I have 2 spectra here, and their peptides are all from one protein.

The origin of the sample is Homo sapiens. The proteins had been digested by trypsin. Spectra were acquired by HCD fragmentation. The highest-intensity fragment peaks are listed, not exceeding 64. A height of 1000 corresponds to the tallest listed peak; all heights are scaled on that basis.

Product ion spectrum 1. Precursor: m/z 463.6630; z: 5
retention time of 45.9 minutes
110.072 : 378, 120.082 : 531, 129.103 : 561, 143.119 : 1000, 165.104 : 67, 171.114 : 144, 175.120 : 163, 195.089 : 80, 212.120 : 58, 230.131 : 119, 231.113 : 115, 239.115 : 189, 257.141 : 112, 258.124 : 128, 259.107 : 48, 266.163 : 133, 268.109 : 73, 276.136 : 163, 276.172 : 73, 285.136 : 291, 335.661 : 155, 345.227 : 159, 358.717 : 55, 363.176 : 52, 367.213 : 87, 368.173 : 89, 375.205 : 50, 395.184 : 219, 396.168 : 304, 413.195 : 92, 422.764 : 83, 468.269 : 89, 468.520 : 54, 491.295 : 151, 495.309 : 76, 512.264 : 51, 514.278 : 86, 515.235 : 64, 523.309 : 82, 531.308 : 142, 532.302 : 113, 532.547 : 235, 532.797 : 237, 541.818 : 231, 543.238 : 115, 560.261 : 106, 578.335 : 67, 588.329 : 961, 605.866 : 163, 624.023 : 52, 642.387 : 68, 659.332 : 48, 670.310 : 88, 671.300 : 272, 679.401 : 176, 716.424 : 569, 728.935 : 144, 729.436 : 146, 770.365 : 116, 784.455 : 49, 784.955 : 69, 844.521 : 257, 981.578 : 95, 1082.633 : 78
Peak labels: {"y1": 175.120, "y3": 345.227, "y4": 531.308, "y5": 588.329, "y6": 716.424, "y6^2+": 358.717, "y7": 844.521, "y7^2+": 422.764, "y8": 981.578, "y8^2+": 491.295, "y9": 1082.633, "y9^2+": 541.818, "y10^2+": 605.866, "y11^2+": 679.401, "y12^2+": 728.935, "b2": 171.114, "y4-NH3": 514.278, "y13-NH3^2+": 784.455, "a2": 143.119, "internal TH": 239.115, "internal FH-CO": 257.141, "internal HK": 266.163, "internal QF": 276.136, "internal FK": 276.172, "internal FH": 285.136, "internal KTH": 367.213, "internal FQV": 375.205, "internal QFH": 413.195, "internal KTHK": 495.309, "internal HFQV": 512.264, "internal QFHF": 560.261, "Imm-H": 110.072, "Imm-F": 120.082, "y12^2+ isotope": 729.436, "y13-NH3^2+ isotope": 784.955}
Putative peptide: GLQFHFQVFKTHKKGWGLR
Estimated confidence: very strong

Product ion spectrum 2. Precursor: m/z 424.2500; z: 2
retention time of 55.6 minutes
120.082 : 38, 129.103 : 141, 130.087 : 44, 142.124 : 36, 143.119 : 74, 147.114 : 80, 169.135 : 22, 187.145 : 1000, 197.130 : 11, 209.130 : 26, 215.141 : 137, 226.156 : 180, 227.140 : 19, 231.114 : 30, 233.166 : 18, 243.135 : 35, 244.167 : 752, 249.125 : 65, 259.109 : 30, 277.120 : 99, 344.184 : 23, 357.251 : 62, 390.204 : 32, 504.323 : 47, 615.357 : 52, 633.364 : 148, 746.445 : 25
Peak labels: {"y1": 147.114, "y2": 244.167, "y3": 357.251, "y4": 504.323, "y5": 633.364, "y6": 746.445, "b2": 215.141, "b3": 344.184, "y1-H2O": 129.103, "y1-NH3": 130.087, "y2-H2O": 226.156, "y2-NH3": 227.140, "y5-H2O": 615.357, "b2-H2O": 197.130, "a2": 187.145, "internal LE": 243.135, "internal EF-CO": 249.125, "internal EF-H2O": 259.109, "internal EF": 277.120, "internal LEF": 390.204, "Imm-F": 120.082}
Putative peptide: TLEFIPK
Estimated confidence: very strong

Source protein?
Histone-lysine N-methyltransferase SETMAR (SETMAR, Q53H47).

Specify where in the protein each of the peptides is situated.
GLQFHFQVFKTHKKGWGLR (136-154), TLEFIPK (155-161).

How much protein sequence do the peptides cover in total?
26 of 684 residues (4%).